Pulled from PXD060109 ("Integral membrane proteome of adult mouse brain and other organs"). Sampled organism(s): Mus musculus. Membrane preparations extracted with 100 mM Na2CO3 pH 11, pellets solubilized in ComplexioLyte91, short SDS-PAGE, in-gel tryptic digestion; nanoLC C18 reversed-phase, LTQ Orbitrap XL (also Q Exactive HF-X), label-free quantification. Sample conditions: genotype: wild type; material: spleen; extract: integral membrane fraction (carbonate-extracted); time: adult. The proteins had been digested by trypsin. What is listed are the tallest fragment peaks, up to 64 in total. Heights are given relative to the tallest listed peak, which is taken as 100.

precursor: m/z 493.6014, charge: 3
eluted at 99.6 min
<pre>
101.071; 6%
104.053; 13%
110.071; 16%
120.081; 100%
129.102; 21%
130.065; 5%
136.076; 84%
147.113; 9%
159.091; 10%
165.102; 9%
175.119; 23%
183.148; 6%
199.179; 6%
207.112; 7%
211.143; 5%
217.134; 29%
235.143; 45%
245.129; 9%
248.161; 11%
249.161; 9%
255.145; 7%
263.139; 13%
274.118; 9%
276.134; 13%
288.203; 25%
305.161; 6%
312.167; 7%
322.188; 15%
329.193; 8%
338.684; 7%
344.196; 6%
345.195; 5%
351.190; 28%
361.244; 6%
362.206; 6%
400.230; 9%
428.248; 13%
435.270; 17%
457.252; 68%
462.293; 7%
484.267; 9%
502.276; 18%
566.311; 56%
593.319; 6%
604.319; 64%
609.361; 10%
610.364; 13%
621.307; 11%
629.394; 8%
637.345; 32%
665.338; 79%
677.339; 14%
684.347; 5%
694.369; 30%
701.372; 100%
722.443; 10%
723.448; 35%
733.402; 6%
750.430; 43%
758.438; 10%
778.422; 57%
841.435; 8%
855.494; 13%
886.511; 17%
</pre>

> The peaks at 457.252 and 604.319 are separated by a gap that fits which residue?
The separation is 147.067, consistent with phenylalanine (F) at residue mass 147.068.

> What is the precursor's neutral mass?
1477.782 Da, found by subtracting 1.00728 from the m/z and multiplying the difference by 3.

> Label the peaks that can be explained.
imm. F = 120.081 | imm. Y = 136.076 | y3^2 = 165.102 | y1 = 175.119 | int. LP-CO = 183.148 | int. LP = 211.143 | int. PF-CO = 217.134 | int. PF = 245.129 | y2-NH3 = 255.145 | int. FGA = 276.134 | y3-NH3 = 312.167 | y3 = 329.193 | y7^2 = 351.190 | y4 = 400.230 | y5 = 457.252 | b4-H2O = 484.267 | b4 = 502.276 | y6 = 604.319 | a5 = 637.345 | b5 = 665.338 | y7-NH3 = 684.347 | y7 = 701.372 | a6 = 750.430 | b6 = 778.422

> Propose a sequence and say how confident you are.
RPFTYLPFGAGPR
Assignment confidence: almost certain

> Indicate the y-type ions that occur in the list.
y1, y3, y4, y5, y6 and y7.

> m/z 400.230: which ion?
The peak at m/z 400.230 is the ion y4, which here means the last 4 residues (AGPR), charge 1+.

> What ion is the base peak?
m/z 120.081 represents imm. F, namely the immonium ion of phenylalanine.